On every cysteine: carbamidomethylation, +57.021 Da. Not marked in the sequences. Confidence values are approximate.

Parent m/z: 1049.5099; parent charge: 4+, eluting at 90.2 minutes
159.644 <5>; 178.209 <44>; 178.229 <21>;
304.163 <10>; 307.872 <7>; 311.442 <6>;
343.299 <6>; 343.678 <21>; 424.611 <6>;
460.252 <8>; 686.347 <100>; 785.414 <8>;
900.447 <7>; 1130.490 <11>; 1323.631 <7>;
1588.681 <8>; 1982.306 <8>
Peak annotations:
304.163 y2
460.252 y4
686.347 y6
343.678 y6^2+
785.414 y7
900.447 y8
1130.490 y10
Candidate sequences:
- SLAANLQLLTQGQSEQK[GG]PLILTEDDDEDDDVPEGVER - low

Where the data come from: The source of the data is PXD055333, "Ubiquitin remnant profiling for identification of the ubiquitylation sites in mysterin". This sample is of Homo sapiens origin. Sample details: strain: HEK293T; material: cells; genotype: mysterin RZ finger mutant (H4509A) overexpression; extract: K-ε-GG ubiquitin remnant peptide enrichment. Digest: trypsin. Data were collected with HCD fragmentation on Orbitrap Fusion Lumos.